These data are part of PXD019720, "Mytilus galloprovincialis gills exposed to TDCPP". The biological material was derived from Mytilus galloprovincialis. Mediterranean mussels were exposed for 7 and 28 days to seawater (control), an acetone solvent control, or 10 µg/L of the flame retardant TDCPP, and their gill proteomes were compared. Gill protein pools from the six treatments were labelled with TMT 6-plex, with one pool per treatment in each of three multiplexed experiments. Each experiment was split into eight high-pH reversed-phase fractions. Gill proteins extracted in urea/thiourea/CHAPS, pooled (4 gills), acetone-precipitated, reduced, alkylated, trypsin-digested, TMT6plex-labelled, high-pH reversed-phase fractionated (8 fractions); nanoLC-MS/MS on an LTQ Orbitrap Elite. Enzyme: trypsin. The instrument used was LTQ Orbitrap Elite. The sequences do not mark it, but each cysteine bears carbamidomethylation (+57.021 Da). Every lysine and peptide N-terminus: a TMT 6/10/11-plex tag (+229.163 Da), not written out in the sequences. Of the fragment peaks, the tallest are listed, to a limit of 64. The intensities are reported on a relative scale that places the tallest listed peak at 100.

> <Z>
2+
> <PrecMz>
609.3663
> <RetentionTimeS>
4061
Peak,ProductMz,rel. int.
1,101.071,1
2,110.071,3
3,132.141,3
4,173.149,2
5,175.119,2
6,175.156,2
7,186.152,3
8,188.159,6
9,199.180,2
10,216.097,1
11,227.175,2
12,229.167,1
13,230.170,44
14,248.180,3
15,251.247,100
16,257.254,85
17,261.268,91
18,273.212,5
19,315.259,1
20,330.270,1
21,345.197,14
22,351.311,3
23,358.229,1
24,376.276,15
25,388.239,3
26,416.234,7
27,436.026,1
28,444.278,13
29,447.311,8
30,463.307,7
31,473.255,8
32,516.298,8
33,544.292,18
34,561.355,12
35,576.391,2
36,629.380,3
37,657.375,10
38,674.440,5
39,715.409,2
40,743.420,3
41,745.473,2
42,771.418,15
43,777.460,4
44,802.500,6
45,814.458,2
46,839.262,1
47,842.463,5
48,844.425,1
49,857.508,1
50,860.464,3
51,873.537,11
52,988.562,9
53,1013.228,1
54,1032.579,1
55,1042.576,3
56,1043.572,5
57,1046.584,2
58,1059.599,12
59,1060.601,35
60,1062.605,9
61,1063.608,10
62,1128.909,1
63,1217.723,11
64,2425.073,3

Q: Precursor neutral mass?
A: M = (m/z − 1.00728) × 2 = 1216.718 Da.

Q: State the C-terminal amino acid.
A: The residue is lysine (K).

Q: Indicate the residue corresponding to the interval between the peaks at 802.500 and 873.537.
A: The step is 71.037; alanine (A) has residue mass 71.037 and matches it.

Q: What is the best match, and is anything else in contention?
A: DAGALNAK, probability 99%

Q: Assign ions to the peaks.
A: {"230.17": "tag ion", "345.20": "b1", "376.28": "y1", "388.24": "a2", "416.23": "b2", "447.31": "y2", "473.26": "b3", "516.30": "a4", "544.29": "b4", "561.36": "y3", "629.38": "a5", "657.38": "b5", "674.44": "y4", "743.42": "a6", "745.47": "y5", "771.42": "b6", "802.50": "y6", "814.46": "a7", "842.46": "b7", "873.54": "y7", "1217.72": "prec"}

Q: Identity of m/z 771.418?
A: Identity of m/z 771.418: b6 - the first 6 residues (DAGALN), charge 1+.

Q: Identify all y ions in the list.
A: y1, y2, y3, y4, y5, y6 and y7.